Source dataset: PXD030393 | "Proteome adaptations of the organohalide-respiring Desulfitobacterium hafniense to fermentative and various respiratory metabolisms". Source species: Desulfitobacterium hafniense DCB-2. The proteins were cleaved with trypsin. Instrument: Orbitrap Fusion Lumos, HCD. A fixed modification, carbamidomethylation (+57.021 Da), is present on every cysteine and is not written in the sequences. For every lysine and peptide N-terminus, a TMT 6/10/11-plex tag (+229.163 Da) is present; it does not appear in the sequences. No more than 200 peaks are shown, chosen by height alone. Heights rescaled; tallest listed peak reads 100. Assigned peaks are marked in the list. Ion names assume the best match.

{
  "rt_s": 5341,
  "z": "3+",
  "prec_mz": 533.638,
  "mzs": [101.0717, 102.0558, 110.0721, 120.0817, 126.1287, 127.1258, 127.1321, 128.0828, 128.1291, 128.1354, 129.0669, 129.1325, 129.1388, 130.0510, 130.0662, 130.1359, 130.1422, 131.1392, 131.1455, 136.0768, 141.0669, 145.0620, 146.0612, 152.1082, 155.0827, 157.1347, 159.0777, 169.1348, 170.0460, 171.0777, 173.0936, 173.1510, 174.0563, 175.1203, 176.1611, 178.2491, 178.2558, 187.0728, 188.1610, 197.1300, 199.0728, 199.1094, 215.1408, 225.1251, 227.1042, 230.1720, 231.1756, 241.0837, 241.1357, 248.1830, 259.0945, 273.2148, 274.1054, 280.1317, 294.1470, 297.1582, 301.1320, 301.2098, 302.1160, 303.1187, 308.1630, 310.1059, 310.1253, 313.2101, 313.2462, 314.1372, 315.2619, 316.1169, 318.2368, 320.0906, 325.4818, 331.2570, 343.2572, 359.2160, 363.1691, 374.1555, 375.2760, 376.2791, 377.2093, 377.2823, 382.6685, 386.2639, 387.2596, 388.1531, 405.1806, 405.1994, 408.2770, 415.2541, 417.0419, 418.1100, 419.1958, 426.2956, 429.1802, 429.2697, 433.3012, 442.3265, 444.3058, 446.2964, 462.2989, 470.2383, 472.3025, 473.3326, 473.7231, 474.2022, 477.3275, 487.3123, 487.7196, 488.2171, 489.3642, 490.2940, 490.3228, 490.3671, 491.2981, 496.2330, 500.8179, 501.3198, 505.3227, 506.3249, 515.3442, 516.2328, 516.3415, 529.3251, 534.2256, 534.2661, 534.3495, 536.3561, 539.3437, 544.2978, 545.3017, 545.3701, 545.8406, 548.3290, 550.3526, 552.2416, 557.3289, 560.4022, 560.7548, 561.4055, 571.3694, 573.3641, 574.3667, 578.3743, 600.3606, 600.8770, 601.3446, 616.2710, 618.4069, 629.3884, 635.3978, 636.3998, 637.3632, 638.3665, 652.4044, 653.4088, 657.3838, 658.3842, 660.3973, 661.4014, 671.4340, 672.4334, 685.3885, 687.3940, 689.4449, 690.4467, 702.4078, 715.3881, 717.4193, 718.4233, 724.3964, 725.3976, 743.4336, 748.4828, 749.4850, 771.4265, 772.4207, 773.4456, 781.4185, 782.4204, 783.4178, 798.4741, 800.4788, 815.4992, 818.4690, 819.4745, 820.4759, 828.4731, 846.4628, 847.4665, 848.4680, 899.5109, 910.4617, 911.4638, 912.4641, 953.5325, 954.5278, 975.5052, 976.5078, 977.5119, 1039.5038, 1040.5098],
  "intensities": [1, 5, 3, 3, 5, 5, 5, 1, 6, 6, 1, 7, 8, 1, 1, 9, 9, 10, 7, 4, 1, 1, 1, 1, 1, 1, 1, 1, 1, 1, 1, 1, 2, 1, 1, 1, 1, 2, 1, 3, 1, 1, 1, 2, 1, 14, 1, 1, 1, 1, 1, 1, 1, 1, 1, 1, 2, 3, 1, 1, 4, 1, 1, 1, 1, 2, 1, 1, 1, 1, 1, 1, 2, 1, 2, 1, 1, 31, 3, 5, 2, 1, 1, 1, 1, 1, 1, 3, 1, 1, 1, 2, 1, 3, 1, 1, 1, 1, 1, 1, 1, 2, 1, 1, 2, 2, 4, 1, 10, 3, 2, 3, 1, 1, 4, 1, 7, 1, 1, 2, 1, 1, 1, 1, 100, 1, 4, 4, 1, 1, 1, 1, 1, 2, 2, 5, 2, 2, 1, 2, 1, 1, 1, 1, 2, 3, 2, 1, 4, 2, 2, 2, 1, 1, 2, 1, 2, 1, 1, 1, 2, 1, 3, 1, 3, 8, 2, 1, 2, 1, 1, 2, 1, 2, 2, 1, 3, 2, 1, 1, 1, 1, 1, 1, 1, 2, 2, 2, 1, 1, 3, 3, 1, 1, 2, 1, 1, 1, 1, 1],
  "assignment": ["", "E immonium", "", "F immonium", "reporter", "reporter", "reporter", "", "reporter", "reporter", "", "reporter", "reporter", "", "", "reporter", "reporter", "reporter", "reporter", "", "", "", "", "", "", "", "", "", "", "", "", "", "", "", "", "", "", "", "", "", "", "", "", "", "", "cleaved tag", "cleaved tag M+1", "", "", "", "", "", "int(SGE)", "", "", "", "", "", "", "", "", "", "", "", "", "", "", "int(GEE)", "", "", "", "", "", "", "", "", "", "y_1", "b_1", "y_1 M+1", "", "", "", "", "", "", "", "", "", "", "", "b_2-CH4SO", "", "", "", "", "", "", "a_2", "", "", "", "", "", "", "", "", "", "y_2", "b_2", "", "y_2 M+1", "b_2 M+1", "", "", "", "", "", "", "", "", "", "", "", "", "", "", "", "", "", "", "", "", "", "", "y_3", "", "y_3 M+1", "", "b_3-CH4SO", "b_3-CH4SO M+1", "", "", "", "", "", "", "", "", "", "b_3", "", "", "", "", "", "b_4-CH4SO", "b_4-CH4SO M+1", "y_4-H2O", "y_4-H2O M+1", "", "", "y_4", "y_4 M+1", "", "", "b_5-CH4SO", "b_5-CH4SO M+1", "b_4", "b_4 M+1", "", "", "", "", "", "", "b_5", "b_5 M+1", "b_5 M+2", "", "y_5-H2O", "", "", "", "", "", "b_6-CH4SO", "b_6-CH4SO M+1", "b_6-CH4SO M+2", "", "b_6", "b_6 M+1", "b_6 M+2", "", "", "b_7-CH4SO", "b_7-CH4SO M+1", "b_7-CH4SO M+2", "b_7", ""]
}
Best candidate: M[Oxidation]LFSGEEALK
ID confidence: 99%
Modified residues: oxidation on M1
Molecular formula: C66[13C]8H121N13[15N]2O21S
Explained intensity: 40%
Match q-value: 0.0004